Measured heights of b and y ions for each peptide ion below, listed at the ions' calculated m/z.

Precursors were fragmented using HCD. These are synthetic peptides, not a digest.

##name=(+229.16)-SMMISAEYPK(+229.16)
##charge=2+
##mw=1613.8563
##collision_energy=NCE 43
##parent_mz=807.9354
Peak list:
317.202, 0.61 b1+
376.276, 0.30 y1+
448.243, 0.79 b2+
473.328, 1.00 y2+
579.283, 0.74 b3+
636.392, 0.14 y3+
692.367, 0.29 b4+
765.434, 0.04 y4+
779.399, 0.28 b5+
836.472, 0.04 y5+
850.436, 0.16 b6+
923.504, 0.07 y6+
979.479, 0.22 b7+
1036.588, 0.01 y7+
1142.542, 0.04 b8+

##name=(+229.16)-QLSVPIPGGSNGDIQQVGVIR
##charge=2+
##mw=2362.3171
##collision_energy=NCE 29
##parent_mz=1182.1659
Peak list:
175.119, 0.07 y1+
358.229, 0.25 b1+
444.293, 0.07 y4+
471.313, 0.21 b2+
558.345, 0.54 b3+
657.413, 0.93 b4+
748.894, 0.14 y15++
754.466, 0.07 b5+
799.478, 0.04 y7+
867.550, 0.54 b6+
912.562, 0.25 y8+
1399.729, 0.04 y14+
1451.769, 0.07 b13+
1496.782, 0.71 y15+
1609.866, 0.04 y16+
1706.918, 1.00 y17+
1805.987, 0.07 y18+
1893.019, 0.11 y19+

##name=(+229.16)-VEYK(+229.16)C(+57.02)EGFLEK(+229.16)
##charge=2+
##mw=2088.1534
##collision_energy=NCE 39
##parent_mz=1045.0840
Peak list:
329.239, 0.36 b1+
376.276, 1.00 y1+
458.281, 0.66 b2+
505.318, 0.31 y2+
569.820, 0.02 b5++
618.402, 0.23 y3+
621.345, 0.17 b3+
634.341, 0.06 b6++
662.852, 0.05 b7++
734.915, 0.08 y8++
736.386, 0.09 b8++
765.471, 0.09 y4+
792.928, 0.05 b9++
816.447, 0.15 y9++
822.492, 0.33 y5+
857.450, 0.07 b10++
880.968, 0.11 y10++
951.535, 0.11 y6+
978.602, 0.22 b4+
1111.566, 0.22 y7+
1138.633, 0.06 b5+
1267.676, 0.12 b6+
1324.697, 0.08 b7+
1471.766, 0.09 b8+
1713.892, 0.03 b10+

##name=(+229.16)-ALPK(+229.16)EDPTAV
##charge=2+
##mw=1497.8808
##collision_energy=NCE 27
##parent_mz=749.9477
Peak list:
301.207, 0.04 b1+
387.224, 0.03 y4+
414.291, 0.07 b2+
499.326, 0.03 b5++
556.839, 1.00 b6++
655.890, 0.05 b8++
691.408, 0.07 b9++
1085.604, 0.02 y8+
1112.672, 0.01 b6+

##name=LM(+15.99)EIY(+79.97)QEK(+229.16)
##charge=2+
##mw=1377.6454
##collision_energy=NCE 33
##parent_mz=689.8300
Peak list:
261.127, 0.43 b2+
376.276, 0.55 y1+
390.169, 0.77 b3+
438.707, 0.03 y4++
495.249, 0.11 y5++
503.253, 0.11 b4+
505.318, 0.44 y2+
559.770, 0.05 y6++
633.288, 0.07 y7++
633.377, 0.44 y3+
746.283, 0.04 b5+
876.407, 1.00 y4+
989.491, 0.35 y5+
1118.533, 0.13 y6+

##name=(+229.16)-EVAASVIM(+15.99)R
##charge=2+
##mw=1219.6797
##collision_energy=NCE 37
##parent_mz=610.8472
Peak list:
175.119, 1.00 y1+
359.213, 0.54 b1+
458.281, 0.22 b2+
529.318, 0.22 b3+
600.355, 0.24 b4+
687.387, 0.66 b5+
786.456, 0.50 b6+
899.540, 0.30 b7+